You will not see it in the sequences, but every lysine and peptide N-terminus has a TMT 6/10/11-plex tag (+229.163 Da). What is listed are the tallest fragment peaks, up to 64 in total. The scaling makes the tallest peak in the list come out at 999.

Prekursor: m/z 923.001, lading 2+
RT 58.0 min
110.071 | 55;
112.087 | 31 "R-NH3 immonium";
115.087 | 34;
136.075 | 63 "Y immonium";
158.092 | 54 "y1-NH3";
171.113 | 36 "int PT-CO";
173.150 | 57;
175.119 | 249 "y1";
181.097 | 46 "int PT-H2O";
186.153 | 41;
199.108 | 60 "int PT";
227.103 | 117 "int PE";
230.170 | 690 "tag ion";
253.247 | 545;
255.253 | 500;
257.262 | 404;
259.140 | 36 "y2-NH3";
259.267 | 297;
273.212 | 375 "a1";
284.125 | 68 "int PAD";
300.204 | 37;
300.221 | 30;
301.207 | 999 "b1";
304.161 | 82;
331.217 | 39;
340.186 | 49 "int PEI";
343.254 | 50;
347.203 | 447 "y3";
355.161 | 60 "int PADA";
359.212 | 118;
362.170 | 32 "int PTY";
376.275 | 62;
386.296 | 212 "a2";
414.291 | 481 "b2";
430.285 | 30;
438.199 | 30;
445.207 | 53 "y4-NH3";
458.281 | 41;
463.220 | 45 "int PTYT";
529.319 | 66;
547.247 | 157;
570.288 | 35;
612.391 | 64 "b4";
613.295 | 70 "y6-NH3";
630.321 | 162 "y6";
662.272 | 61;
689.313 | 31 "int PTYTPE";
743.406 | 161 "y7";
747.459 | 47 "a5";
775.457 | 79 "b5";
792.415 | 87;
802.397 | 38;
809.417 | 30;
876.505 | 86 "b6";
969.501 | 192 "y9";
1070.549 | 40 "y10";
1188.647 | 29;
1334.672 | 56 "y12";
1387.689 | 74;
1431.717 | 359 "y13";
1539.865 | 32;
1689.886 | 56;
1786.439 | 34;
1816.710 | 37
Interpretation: ALPTYTPEIPADATR [very high, 99%]
Chemical formula: C80[13C]4H134N19[15N]O26
Calculated mass: 1843.9883 Da
Explained intensity: 63%
Bonds covered: 10 of 14
From protein: transketolase (KIW84_076434, A0A9D4VXU0)
Position in protein: 417-431
Order taken from the database: P7-E8, P10-D12, A13-T14

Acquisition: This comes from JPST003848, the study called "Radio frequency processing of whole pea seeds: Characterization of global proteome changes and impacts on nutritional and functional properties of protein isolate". Material from Lathyrus oleraceus subsp. oleraceus was analysed. Experimental condition: material: seed protein isolate. The proteins were cleaved with trypsin. Instrument for these spectra: Q Exactive.